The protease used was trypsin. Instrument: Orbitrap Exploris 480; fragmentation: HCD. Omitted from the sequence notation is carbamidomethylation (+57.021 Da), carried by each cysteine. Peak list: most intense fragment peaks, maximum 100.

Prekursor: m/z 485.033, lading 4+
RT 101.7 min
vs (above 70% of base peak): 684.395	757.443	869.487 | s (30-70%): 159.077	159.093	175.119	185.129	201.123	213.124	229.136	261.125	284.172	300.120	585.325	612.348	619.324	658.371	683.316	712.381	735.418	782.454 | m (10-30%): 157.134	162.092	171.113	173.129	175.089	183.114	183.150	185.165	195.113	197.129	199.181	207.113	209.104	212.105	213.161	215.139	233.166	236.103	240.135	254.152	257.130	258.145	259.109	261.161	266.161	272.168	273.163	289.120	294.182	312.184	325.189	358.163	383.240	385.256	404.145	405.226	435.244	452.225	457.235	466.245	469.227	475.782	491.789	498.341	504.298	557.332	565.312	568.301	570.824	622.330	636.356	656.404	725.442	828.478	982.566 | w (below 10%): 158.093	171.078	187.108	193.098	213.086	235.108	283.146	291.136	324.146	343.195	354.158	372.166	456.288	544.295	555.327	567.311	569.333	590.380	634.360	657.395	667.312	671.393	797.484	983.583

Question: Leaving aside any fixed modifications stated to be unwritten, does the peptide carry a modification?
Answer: Nope.

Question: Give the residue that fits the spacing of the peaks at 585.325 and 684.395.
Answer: Difference 99.070, in line with valine (V) (residue mass 99.068).

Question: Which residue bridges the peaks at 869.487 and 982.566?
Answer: Gap 113.079: leucine or isoleucine (L/I), residue mass 113.084.

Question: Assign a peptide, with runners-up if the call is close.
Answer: KVDLEVISALSGLGATVHK
P(correct): 0.99
Runners-up: none

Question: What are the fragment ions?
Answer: 240.135 internal LSG-H2O, 258.145 internal LSG, 266.161 y2-H2O+, 284.172 y2+, 325.189 b3-H2O+, 343.195 b3+, 358.163 internal DLE, 383.240 y3+, 435.244 y9++, 456.288 b4+, 491.789 y10++, 555.327 y5+, 557.332 a5+, 567.311 b5-H2O+, 568.301 b5-NH3+, 569.333 b11-H2O++, 570.824 y12++, 585.325 b5+, 612.348 y6+, 656.404 a6+, 684.395 b6+, 782.454 y8+, 797.484 b7+, 869.487 y9+, 982.566 y10+